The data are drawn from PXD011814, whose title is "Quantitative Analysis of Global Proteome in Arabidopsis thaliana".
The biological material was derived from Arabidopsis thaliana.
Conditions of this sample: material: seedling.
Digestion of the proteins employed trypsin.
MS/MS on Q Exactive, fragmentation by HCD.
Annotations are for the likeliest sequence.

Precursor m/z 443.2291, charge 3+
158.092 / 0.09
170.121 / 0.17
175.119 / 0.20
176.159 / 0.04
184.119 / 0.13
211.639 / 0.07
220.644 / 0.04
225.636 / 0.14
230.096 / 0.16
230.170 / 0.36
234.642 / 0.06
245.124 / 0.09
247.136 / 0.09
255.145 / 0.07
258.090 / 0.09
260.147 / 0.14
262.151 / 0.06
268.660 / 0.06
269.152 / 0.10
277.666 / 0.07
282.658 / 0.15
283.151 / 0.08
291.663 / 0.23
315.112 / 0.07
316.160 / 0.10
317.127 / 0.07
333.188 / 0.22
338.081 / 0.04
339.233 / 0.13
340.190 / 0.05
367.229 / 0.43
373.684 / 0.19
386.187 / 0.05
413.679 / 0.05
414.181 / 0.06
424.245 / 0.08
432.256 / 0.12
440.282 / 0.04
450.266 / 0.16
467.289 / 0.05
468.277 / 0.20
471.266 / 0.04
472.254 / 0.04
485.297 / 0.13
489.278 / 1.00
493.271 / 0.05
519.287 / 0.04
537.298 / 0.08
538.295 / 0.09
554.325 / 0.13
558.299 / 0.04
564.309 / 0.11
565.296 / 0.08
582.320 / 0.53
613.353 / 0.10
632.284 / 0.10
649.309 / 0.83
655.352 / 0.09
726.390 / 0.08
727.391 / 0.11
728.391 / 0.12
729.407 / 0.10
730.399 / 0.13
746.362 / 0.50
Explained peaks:
158.092	y1-NH3
175.119	y1
184.119	b1^2+
225.636	b2-H2O^2+
230.096	int. PC[Carbamidomethyl]-CO
230.170	cleaved tag
234.642	b2^2+
245.124	y2-NH3
258.090	int. PC[Carbamidomethyl]
262.151	y2
282.658	b3-H2O^2+
283.151	b3-NH3^2+
291.663	b3^2+
315.112	int. PC[Carbamidomethyl]G
316.160	y3-NH3
317.127	int. C[Carbamidomethyl]GV
333.188	y3
339.233	a1
340.190	b4^2+
367.229	b1
373.684	y7^2+
414.181	int. PC[Carbamidomethyl]GV
432.256	y4
440.282	a2
450.266	b2-H2O
468.277	b2
471.266	y5-H2O
472.254	y5-NH3
489.278	y5
554.325	a3
564.309	b3-H2O
565.296	b3-NH3
582.320	b3
632.284	y6-NH3
649.309	y6
746.362	y7
Putative peptide: [TMT6plex]-HTNPC[Carbamidomethyl]GVASR [99%]
Modified residues: a TMT 6/10/11-plex tag on the N-terminus and carbamidomethylation on C5; Molecular formula: C51[13C]4H91N18[15N]O17S; Theoretical neutral mass: 1326.6666 Da; Error: -0.8 ppm; Bond coverage: 9 of 9; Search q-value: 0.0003